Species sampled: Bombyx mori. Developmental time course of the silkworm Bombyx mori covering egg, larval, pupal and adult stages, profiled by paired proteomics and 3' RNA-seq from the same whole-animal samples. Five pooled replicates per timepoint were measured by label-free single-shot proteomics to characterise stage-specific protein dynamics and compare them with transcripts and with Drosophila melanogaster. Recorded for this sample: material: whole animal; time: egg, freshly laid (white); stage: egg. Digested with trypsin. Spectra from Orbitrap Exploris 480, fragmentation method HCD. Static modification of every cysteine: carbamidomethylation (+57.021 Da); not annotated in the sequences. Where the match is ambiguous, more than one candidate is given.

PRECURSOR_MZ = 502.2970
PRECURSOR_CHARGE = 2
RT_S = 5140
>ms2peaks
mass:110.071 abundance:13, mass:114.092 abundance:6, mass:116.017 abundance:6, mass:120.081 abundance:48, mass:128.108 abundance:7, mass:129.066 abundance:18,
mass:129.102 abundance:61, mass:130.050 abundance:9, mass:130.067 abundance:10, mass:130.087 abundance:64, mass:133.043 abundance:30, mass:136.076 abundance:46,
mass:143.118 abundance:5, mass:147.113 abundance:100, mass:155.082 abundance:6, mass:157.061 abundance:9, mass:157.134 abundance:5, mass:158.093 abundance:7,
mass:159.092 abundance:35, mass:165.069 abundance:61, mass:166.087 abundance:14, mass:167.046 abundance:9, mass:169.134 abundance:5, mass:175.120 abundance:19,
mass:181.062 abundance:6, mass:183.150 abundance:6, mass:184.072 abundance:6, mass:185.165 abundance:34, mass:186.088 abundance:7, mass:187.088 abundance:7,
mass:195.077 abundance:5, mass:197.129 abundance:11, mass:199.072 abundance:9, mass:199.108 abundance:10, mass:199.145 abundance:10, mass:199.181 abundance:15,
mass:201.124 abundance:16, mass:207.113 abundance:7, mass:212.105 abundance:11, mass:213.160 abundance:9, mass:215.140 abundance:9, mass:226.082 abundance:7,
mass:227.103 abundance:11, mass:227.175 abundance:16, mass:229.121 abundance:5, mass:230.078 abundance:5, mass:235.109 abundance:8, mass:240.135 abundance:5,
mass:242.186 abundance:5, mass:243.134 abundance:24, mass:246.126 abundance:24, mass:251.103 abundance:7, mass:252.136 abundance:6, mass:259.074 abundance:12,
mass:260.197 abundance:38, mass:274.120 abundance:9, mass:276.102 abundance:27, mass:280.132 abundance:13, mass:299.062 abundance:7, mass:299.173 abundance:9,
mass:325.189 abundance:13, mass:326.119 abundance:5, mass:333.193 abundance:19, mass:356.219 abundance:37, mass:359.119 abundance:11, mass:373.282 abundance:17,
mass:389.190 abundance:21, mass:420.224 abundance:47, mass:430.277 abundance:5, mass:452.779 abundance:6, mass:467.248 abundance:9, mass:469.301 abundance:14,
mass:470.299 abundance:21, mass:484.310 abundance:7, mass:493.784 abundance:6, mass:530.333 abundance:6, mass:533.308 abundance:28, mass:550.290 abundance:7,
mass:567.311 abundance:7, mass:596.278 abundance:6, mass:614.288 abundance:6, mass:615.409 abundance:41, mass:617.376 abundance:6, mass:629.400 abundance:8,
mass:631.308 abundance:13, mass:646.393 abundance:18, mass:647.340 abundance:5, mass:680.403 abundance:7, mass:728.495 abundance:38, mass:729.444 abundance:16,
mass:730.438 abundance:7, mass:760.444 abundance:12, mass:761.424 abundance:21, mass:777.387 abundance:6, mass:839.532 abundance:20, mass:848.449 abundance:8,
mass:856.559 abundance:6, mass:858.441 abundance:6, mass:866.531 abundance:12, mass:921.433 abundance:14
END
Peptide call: M[+15.9949]QLLEIIK (confident)
Elemental formula: C45H82N10O13S
Calculated mass: 1002.5784 Da
Mass error: +1.1 ppm
Explained intensity: 38%
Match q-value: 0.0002
Measured neutral mass: 1002.579 Da
Peak labels: {"147.113": "y1", "260.197": "y2", "373.282": "y3", "615.409": "y5", "728.495": "y6", "856.559": "y7", "276.102": "b2", "389.190": "b3", "631.308": "b5", "129.102": "y1-18", "130.087": "y1-17", "242.186": "y2-18", "484.310": "y4-18", "839.532": "y7-17", "212.105": "b2-64", "259.074": "b2-17", "325.189": "b3-64", "567.311": "b5-64", "614.288": "b5-17", "680.403": "b6-64", "470.299": "prec-64^2", "493.784": "prec-17^2", "356.219": "internal-LLE", "469.301": "internal-LLEI"}